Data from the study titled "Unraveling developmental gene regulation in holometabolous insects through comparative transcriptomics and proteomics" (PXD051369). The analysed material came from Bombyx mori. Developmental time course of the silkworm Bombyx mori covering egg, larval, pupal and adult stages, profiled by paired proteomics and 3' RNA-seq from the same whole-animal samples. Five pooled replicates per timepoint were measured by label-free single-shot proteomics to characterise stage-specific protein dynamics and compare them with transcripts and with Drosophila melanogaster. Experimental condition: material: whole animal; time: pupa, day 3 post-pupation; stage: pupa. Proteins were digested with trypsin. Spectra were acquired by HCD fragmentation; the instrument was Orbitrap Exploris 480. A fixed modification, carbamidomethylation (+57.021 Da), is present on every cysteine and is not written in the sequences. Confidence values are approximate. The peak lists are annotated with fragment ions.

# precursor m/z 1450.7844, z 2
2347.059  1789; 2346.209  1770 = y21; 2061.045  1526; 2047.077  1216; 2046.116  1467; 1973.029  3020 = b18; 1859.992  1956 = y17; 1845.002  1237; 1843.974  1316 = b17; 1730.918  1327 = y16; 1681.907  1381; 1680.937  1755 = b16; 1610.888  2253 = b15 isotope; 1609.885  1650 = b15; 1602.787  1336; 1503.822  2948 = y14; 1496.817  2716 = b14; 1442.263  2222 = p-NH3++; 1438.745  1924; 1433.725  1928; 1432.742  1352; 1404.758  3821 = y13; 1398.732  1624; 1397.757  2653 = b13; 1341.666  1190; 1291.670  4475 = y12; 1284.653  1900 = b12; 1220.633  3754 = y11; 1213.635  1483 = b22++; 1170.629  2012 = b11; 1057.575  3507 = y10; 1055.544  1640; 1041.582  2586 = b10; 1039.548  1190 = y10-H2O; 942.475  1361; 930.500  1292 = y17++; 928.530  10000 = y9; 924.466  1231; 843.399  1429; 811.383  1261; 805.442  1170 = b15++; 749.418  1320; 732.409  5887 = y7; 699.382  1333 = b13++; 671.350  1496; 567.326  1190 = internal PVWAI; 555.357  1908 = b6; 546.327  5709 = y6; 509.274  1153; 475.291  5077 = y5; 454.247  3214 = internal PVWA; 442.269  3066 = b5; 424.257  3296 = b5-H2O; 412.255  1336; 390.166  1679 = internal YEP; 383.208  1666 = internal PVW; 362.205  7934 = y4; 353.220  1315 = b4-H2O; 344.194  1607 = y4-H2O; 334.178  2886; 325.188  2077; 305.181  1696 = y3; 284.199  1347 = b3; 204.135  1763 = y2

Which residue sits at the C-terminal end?
K, lysine.

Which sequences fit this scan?
ALVSAIGDKWENIVLAYEPVWAIGTGK
How sure: 0.99

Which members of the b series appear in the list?
b3, b5, b6, b10, b11, b12, b13, b14, b15, b16, b17, b18 and b22.

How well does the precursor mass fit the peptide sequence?
Theoretical m/z = 1450.7815, thus error = +2.0 ppm.